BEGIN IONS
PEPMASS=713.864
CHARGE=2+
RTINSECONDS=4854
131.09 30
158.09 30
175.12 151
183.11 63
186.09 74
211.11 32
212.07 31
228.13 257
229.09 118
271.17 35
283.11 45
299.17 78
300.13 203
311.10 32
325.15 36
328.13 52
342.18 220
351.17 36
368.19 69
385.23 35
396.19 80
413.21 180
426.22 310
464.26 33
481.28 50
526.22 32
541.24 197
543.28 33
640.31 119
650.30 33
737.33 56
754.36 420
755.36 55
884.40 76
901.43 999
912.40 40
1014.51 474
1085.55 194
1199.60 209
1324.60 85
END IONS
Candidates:
* INNALFNVDGGHR	0.99
Modifications: none | Backbone bonds with an ion: 9 of 12 | Protein match: Prohibitin-2 (PHB2, P50085) | Position in protein: 54-66 | Observed mass: 1425.713 Da | Order not fixed by the main ion series: I1-N2, G10-H12
Annotation: 158.09 = y1-NH3, 175.12 = y1, 186.09 = internal NA, 211.11 = b2-NH3, 228.13 = b2, 229.09 = internal NN, 299.17 = internal NAL, 300.13 = internal NNA, 325.15 = b3-NH3, 342.18 = b3, 396.19 = b4-NH3, 413.21 = b4, 426.22 = y4, 541.24 = y5, 543.28 = y10 2+, 640.31 = y6, 737.33 = y7-NH3, 754.36 = y7, 884.40 = y8-NH3, 901.43 = y8, 1014.51 = y9, 1085.55 = y10, 1199.60 = y11

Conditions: Sample organism: Saccharomyces cerevisiae. Recorded for this sample: material: mitochondria. Peptides were produced with trypsin as the protease. The mass spectrometer used for acquisition was Orbitrap Exploris 480.